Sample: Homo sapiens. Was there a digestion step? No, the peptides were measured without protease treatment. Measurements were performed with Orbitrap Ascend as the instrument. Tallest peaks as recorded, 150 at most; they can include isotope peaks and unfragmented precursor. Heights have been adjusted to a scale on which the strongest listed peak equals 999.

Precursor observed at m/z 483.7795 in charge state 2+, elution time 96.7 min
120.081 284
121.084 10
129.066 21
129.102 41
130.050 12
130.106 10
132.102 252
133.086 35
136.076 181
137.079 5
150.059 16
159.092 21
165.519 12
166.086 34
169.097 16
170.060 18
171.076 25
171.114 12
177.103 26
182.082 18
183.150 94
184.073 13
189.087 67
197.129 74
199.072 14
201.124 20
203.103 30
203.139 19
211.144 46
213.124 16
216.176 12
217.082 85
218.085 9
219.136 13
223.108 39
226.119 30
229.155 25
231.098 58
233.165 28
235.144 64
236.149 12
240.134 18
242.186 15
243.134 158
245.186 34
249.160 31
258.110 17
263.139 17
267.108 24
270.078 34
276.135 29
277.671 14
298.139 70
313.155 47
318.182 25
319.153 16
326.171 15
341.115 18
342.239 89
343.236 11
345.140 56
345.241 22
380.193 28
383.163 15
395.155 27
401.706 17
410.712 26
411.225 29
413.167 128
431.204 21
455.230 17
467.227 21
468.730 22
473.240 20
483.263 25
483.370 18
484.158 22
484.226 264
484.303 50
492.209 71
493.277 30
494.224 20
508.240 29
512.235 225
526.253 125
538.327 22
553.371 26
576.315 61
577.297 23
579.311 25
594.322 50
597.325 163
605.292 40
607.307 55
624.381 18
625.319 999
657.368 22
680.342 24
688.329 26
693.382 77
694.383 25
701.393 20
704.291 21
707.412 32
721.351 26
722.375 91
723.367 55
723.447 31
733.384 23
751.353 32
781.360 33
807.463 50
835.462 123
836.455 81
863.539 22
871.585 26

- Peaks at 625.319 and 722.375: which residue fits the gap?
  A residue mass of 97.053, that of proline (P), matches the observed gap of 97.056.

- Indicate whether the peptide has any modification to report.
  No, there is none to report.

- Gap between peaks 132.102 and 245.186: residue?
  A residue mass of 113.084, that of leucine or isoleucine (L/I), matches the observed gap of 113.084.

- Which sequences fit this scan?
  * IPAEDVPLL 0.85
* PAEDVPLLL 0.10
More than one sequence is compatible with the scan.

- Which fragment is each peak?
  132.102  y1+
183.150  a2+
211.144  b2+
245.186  y2+
298.139  internal PAE
342.239  y3+
411.225  b4+
413.167  internal PAED
508.240  b5-H2O+
512.235  internal PAEDV
526.253  b5+
538.327  y5-H2O+
597.325  a6+
607.307  b6-H2O+
625.319  b6+
722.375  b7+
807.463  a8+
835.462  b8+